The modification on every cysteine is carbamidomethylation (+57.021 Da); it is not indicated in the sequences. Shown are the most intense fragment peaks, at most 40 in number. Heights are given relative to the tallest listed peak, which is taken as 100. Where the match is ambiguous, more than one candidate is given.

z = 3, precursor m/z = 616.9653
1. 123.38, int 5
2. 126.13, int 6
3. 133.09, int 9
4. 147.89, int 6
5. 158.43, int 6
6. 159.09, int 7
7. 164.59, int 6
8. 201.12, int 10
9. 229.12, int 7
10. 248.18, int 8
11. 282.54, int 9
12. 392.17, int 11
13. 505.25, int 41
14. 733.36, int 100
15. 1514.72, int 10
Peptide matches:
- LDLMDAGTDAIDILCGR - 90%
PTMs: only the fixed ones
Precursor error: -0.9 ppm
Intensity explained: 70%
Precursor neutral mass: 1847.874 Da
Order not fixed by the main ion series: L1-D2, L3-I11, D12-I13, C15-R17
Interpreted peaks: 392.17: y3 | 505.25: y4 | 733.36: y6 | 229.12: b2 | 201.12: a2

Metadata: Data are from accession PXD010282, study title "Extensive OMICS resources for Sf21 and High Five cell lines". The study covers Spodoptera frugiperda and Trichoplusia ni. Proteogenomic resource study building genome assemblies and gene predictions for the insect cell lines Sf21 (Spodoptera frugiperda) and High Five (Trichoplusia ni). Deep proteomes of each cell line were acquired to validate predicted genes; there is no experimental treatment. The digesting enzyme was trypsin. Note that fragments of known charge are reported as if singly charged.